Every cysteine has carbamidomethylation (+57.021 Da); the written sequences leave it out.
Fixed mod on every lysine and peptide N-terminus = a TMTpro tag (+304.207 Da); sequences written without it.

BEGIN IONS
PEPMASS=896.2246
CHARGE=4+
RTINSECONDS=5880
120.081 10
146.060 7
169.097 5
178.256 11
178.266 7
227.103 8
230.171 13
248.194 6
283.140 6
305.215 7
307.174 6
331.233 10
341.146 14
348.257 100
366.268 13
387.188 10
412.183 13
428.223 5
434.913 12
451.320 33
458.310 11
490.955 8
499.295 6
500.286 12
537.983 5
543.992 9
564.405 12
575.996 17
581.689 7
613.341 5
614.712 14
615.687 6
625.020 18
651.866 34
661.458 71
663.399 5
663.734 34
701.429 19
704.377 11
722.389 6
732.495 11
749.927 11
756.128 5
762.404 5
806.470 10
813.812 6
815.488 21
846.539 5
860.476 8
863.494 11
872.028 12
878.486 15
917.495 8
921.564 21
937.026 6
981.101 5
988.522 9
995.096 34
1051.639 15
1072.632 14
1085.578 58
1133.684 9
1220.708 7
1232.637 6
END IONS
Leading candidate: GHNCPKPVLNFYEANFPANVMDVIAR
Reliability: 0.99
PTMs: only the fixed ones
Calculated mass: 3580.8568 Da
Share of listed intensity explained: 32%
Backbone bonds with an ion: 15 of 25
Stretches of unproven order: G1-H2, P5-K6, P7-V8, Y12-E13, A14-N15, N19-V20, M21-D22, V23-R26
Fragment assignments:
120.081 Imm-F
283.140 internal PAN
305.215 tag ion
307.174 b3^2
387.188 b4^2
434.913 b6^3
458.310 y4
499.295 b2
500.286 b8^3
537.983 b9^3
575.996 b10^3
613.341 b3
625.020 b11^3
651.866 b6^2
704.377 y6
722.389 b13^3
749.927 b8^2
806.470 b9^2
863.494 b10^2
917.495 y8
937.026 b11^2
988.522 y9
1085.578 y10
1232.637 y11

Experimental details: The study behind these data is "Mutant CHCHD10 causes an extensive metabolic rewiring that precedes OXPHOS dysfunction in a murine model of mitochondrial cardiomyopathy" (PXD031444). The material is from Mus musculus. Enzymatic digestion was performed using trypsin. These are HCD spectra acquired on Orbitrap Fusion Lumos.